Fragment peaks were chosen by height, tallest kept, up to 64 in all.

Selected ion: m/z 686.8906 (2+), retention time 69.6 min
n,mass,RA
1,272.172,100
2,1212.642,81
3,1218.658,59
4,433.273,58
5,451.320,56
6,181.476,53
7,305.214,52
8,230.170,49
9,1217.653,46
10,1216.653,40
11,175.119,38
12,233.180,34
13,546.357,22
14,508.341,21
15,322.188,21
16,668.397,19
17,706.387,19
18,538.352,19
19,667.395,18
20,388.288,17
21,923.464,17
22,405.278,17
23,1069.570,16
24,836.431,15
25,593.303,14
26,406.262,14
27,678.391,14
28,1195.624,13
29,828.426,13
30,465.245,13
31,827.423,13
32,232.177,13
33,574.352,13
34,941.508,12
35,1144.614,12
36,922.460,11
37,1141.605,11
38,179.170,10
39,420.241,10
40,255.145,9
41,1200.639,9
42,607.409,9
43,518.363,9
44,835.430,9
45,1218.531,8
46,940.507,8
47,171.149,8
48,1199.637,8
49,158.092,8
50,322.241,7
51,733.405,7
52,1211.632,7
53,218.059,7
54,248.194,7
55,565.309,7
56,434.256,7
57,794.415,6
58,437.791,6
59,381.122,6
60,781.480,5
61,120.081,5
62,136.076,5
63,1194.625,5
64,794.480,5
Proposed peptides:
1) [TMTpro]-GAQM[Oxidation]VDK[TMTpro] [30%]
2) [TMTpro]-GADRMSK[TMTpro] [10%]
Observed mass: 1371.767 Da
Marked peaks for the first candidate: y1 +K[TMTpro] = 451.32, y5 = 940.51, b2 +[TMTpro]-GA = 433.27, b6 = 922.46, a2 = 405.28, precursor-NH3++ = 678.39, whole tag = 305.21

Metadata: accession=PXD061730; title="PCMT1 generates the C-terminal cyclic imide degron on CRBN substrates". Species in the dataset: Homo sapiens and Mus musculus. The sample: run type: fraction series; material: hippocampus; tmt channels: wild type and Crbn knockout mice (4 each); fraction: 4. The protease here was trypsin. The mass spectrometer used was Orbitrap Eclipse, with HCD as the fragmentation method.